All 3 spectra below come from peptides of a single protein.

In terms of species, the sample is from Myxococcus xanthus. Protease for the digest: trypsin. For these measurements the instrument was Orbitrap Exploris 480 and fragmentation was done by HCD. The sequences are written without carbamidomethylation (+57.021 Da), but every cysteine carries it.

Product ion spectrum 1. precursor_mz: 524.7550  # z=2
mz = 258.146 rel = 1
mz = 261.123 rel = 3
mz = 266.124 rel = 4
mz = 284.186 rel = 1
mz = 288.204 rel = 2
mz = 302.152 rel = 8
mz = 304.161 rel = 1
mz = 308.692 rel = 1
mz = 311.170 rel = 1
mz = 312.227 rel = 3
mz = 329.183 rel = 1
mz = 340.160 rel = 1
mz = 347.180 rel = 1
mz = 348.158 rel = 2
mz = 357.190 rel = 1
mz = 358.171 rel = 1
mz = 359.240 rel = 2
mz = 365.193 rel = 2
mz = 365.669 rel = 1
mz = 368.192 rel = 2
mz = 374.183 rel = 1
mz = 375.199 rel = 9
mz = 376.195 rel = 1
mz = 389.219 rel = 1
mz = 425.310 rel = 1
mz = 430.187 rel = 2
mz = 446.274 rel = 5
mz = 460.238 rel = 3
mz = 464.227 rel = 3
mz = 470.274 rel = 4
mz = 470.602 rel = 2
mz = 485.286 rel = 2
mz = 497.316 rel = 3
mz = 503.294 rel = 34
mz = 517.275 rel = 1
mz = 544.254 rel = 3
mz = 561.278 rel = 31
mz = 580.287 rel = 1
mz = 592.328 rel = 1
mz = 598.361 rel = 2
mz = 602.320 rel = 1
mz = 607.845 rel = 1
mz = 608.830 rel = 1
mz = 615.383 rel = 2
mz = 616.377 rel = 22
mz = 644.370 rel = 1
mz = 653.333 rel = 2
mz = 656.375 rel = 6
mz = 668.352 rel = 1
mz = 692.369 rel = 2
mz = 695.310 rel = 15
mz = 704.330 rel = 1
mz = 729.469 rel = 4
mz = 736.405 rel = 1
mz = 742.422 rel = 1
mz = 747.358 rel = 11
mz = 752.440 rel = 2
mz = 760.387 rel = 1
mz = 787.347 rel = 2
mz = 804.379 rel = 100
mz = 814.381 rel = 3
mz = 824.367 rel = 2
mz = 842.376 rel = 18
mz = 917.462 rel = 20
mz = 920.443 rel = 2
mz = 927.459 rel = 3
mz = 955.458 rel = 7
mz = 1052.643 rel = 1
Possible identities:
- MLGWWAER [secure]
Assigned peaks:
* 302.15 = b3
* 304.16 = y2
* 357.19 = y3-H2O
* 358.17 = y3-NH3
* 365.67 = y5-NH3 2+
* 374.18 = y5 2+
* 375.20 = y3
* 430.19 = GWW internal
* 544.25 = y4-NH3
* 561.28 = y4
* 747.36 = y5
* 787.35 = y6-NH3
* 804.38 = y6
* 917.46 = y7

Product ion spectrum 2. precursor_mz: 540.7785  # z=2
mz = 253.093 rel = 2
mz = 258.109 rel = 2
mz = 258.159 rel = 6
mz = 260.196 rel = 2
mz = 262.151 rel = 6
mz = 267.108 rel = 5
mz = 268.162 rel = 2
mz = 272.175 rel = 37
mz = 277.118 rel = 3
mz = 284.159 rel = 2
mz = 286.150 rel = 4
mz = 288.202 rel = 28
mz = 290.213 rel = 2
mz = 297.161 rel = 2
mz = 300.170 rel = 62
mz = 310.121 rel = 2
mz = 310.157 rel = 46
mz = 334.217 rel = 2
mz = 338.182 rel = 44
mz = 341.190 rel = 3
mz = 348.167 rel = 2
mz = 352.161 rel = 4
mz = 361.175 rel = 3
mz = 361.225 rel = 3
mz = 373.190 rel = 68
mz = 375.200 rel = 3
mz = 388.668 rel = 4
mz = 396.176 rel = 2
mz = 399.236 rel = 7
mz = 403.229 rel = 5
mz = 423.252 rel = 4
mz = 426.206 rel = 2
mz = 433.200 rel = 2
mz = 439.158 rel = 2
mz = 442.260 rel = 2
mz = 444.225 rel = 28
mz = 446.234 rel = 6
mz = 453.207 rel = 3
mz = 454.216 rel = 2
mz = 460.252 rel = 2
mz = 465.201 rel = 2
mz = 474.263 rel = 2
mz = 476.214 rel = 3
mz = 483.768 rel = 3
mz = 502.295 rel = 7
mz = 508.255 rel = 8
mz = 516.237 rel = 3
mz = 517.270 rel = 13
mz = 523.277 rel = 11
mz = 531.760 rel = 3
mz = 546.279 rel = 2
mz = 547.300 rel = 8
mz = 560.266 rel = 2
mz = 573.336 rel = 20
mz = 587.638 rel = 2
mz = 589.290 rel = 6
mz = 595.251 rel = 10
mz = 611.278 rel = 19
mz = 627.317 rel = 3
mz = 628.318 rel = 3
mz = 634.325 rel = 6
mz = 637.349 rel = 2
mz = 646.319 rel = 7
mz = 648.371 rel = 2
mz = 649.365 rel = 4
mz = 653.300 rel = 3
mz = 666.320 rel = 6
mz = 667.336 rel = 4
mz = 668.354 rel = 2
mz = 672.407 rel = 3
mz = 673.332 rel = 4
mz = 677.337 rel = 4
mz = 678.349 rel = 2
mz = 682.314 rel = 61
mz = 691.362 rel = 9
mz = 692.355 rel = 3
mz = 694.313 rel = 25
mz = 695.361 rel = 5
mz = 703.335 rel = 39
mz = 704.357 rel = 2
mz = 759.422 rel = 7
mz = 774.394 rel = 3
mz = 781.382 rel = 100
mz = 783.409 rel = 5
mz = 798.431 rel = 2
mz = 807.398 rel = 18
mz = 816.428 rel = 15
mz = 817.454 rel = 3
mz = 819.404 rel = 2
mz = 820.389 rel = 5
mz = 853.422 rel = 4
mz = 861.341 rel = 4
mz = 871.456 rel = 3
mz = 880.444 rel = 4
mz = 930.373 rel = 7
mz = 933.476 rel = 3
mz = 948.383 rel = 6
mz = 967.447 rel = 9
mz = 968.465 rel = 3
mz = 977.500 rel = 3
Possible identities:
- LWVAASDYR [secure]
Assigned peaks:
* 272.18 = a2
* 300.17 = b2
* 338.18 = y2
* 399.24 = b3
* 453.21 = y3
* 611.28 = y5
* 682.31 = y6
* 781.38 = y7

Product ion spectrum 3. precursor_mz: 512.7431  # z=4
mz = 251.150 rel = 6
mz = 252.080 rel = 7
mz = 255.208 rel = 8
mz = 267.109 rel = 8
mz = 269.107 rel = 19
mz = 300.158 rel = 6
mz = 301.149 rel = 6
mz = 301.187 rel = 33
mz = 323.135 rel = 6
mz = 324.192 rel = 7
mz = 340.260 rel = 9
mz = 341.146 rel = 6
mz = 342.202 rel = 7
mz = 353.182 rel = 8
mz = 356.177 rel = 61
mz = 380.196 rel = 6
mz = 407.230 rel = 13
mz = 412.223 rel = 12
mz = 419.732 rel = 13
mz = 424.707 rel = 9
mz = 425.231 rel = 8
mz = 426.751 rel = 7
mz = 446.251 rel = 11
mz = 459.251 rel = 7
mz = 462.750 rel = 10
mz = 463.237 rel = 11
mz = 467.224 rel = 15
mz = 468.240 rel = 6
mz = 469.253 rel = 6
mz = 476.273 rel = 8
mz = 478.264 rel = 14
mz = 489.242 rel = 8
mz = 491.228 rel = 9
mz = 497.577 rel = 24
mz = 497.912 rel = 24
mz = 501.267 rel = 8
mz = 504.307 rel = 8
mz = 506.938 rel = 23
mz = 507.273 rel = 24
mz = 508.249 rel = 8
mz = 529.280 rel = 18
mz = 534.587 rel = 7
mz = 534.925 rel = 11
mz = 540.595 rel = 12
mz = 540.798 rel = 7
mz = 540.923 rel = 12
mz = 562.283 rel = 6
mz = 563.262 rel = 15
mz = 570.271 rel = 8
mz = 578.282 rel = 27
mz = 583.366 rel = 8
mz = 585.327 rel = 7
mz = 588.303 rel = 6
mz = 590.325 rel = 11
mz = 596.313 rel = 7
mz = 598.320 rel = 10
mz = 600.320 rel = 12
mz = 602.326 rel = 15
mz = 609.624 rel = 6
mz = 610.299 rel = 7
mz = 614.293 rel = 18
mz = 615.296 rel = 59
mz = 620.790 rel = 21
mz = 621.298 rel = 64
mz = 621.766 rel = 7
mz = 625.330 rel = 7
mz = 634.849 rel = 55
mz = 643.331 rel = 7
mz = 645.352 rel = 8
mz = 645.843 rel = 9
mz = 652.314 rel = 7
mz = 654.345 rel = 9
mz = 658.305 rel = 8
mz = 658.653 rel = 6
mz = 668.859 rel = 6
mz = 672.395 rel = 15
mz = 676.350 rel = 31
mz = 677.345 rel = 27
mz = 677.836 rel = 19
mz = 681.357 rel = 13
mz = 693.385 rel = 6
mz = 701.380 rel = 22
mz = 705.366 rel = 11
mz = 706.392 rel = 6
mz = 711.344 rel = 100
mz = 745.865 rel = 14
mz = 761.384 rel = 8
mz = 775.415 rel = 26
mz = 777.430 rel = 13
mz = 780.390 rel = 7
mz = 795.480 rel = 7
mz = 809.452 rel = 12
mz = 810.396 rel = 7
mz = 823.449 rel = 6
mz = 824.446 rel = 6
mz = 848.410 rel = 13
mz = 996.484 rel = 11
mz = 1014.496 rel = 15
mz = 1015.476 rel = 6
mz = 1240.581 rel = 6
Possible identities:
- GEELEHLTYQHPFYER [secure]
Assigned peaks:
* 356.18 = y5 2+
* 380.20 = LEH internal
* 424.71 = y6 2+
* 467.22 = y3
* 497.58 = y11 3+
* 497.91 = y11 3+ M+1
* 508.25 = p-H2O 4+
* 540.60 = y12 3+
* 570.27 = y8 2+
* 578.28 = y13 3+
* 614.29 = y4
* 620.79 = y9 2+
* 621.30 = y14 3+
* 677.35 = y10 2+
* 711.34 = y5
* 745.87 = y11 2+
* 810.40 = y12 2+
* 848.41 = y6
* 1240.58 = y9

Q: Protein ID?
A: Isoleucine--tRNA ligase (ileS, A0AAE6FV03).

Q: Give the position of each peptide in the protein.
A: MLGWWAER (35-42), GEELEHLTYQHPFYER (326-341), LWVAASDYR (665-673).

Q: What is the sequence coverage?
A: 3%, that is 33 of 966 residues.